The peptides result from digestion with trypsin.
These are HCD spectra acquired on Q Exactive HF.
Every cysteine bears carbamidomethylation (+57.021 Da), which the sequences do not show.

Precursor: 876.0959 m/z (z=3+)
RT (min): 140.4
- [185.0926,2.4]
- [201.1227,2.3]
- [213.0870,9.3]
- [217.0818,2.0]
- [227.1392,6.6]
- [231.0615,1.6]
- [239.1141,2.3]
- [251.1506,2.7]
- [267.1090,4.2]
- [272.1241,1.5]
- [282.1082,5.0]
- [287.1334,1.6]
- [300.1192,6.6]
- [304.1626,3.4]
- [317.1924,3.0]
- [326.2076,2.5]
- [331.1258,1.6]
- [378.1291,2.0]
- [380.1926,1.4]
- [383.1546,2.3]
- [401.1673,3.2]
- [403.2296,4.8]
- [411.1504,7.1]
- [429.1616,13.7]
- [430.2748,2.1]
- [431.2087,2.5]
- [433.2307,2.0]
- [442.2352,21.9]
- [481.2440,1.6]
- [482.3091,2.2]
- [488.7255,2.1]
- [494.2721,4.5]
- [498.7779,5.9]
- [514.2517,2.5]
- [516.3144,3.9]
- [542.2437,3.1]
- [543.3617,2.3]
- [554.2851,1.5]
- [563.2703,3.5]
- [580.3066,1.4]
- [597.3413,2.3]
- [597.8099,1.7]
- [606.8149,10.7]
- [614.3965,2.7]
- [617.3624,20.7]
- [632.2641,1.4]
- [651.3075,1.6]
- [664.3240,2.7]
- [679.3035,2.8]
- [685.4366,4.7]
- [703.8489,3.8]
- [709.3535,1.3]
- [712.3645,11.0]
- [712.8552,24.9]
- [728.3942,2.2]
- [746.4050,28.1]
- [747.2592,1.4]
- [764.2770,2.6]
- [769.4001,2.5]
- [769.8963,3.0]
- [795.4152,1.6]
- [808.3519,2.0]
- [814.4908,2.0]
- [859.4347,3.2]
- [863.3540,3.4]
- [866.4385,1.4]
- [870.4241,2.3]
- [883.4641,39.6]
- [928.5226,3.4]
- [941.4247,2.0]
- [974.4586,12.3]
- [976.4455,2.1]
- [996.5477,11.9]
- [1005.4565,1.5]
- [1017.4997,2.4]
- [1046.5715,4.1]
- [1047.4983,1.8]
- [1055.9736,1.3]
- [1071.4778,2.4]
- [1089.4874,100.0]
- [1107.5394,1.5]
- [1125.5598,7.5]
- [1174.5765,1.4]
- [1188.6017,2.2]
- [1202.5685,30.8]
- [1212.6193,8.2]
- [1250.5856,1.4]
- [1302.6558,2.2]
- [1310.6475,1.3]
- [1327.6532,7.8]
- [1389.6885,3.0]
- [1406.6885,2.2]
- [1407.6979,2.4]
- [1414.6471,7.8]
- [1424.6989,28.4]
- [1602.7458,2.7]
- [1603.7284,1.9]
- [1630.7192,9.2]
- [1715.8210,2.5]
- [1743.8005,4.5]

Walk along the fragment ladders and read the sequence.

The neutral mass is 2625.266 Da for the 3+ precursor at m/z 876.0959.

With water plus a proton (19.018) as the starting point, the y ladder from the C-terminus reads:
y2 304.1626: +285.1448 = a gap, perhaps E + R, or V + W
y3 403.2296: +99.0670 = V
y4 516.3144: +113.0848 = L/I
y5 617.3624: +101.0480 = T
y6 746.4050: +129.0426 = E
y7 883.4641: +137.0591 = H
y8 996.5477: +113.0836 = L/I
y10 1212.6193: +216.0716 = a gap, perhaps D + T, or E + S
y11 1327.6532: +115.0339 = D
y12 1424.6989: +97.0457 = P
What remains between the final y ion and the whole peptide (MH+)? 1201.57 = a gap, not read here

From a start of one proton (1.007), the b ions read from the N-terminal end:
b? 227.1392: +226.1319 = a gap, not read here
b? 326.2076: +99.0684 = V
b? 482.3091: +156.1015 = R
b? 597.3413: +115.0322 = D
b? 712.3645: +115.0232 = D
b? 859.4347: +147.0702 = F
b? 974.4586: +115.0239 = D
b? 1089.4874: +115.0288 = D
b? 1202.5685: +113.0811 = L/I
b? 1414.6471: +212.0786 = a gap, perhaps D + P
b? 1630.7192: +216.0721 = a gap, perhaps D + T, or E + S
b? 1743.8005: +113.0813 = L/I

Sequence with mass gaps: [gap 226.1319]VRDDFDDLPD[gap 216.0721]LHETLV[gap 285.1448]. L stands for leucine or isoleucine, which have the same mass.

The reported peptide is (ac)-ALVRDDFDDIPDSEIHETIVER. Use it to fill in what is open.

The gap of 226.1319 is (ac)-AL, calculated 226.132.
The gap of 216.0721 is SE, calculated 216.075.
The gap of 285.1448 is ER, calculated 285.144.
The whole peptide comes to 2625.256 Da, against 2625.266 measured.

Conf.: confident
Fragment ions: internal PD-28 = 185.0926, internal PD = 213.0870, internal SE = 217.0818, b2 = 227.1392, internal DD = 231.0615, internal HE-28 = 239.1141, internal IH = 251.1506, internal HE = 267.1090, internal PDS-18 = 282.1082, y2-17 = 287.1334, internal PDS = 300.1192, y2 = 304.1626, b3 = 326.2076, internal DDF = 378.1291, internal EIH = 380.1926, y3 = 403.2296, internal PDSE = 429.1616, y7-18^2+ = 433.2307, y7^2+ = 442.2352, internal IHET = 481.2440, b4 = 482.3091, y8^2+ = 498.7779, y4 = 516.3144, internal PDSEI = 542.2437, b5-17 = 580.3066, b5 = 597.3413, y10-18^2+ = 597.8099, y10^2+ = 606.8149, y5 = 617.3624, y11^2+ = 664.3240, internal PDSEIH = 679.3035, y12-18^2+ = 703.8489, b6 = 712.3645, y12^2+ = 712.8552, y6-18 = 728.3942, y6 = 746.4050, y13^2+ = 769.4001, y13^2+ M+1 = 769.8963, b7 = 859.4347, y7-17 = 866.4385, precursor-17^3+ = 870.4241, y7 = 883.4641, b8 = 974.4586, y8 = 996.5477, b17^2+ = 1005.4565, b18^2+ = 1055.9736, b9-18 = 1071.4778, b9 = 1089.4874, a10 = 1174.5765, b10 = 1202.5685, y10 = 1212.6193, y11 = 1327.6532, y12-18 = 1406.6885, y12-18 M+1 = 1407.6979, b12 = 1414.6471, y12 = 1424.6989, b14 = 1630.7192, a15 = 1715.8210, b15 = 1743.8005